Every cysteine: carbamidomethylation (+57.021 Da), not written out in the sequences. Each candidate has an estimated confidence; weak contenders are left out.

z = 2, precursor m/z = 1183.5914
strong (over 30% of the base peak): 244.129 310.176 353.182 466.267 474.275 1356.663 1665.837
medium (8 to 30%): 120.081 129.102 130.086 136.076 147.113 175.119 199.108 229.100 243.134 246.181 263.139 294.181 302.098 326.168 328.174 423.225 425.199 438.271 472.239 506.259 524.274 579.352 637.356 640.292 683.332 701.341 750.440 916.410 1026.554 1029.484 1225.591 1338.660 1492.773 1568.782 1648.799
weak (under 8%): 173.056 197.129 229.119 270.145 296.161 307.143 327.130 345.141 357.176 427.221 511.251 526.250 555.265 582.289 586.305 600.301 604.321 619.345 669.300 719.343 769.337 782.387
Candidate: SGVLDGATPPVETIIFENTN(deam)YK
ID confidence: 99%
Next best: -
PTMs: deamidation on N20
Formula: C106H164N24O37
Mass error: -0.3 ppm
Share of listed intensity explained: 50%
Backbone bonds with an ion: 13 of 21
Observed mass: 2365.168 Da
Order not fixed by the main ion series: S1-V3, L4-D5, G6-A7, P10-I14
Marked peaks:
immonium F	120.081
y1-H2O	129.102
y1-NH3	130.086
immonium Y	136.076
y1	147.113
b3	244.129
internal ATP	270.145
internal PPV	294.181
internal TPP	296.161
y2	310.176
internal PVE	326.168
internal ENT-H2O	327.130
internal ENT	345.141
internal LDGA	357.176
internal PPVE	423.225
y3	425.199
internal PVET	427.221
b5	472.239
b6-H2O	511.251
internal PPVET	524.274
y4	526.250
b7-H2O	582.289
b7	600.301
internal PPVETI	637.356
y5	640.292
b8-H2O	683.332
b8	701.341
y6	769.337
y7	916.410
y8	1029.484
y13	1568.782
y14-NH3	1648.799
y14	1665.837

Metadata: Species listed for the study: Spodoptera frugiperda and Trichoplusia ni. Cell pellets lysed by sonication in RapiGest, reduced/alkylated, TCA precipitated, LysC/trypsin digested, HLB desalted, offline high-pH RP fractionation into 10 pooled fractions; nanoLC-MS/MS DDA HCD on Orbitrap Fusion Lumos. Sample conditions: strain: Sf21; material: cells; extract: tryptic peptides, high pH reversed-phase prefractionated; method: MaxQuant Andromeda peak list, HCD FTMS. enzyme=trypsin. The software merged each recognised isotope cluster into one peak at charge 1.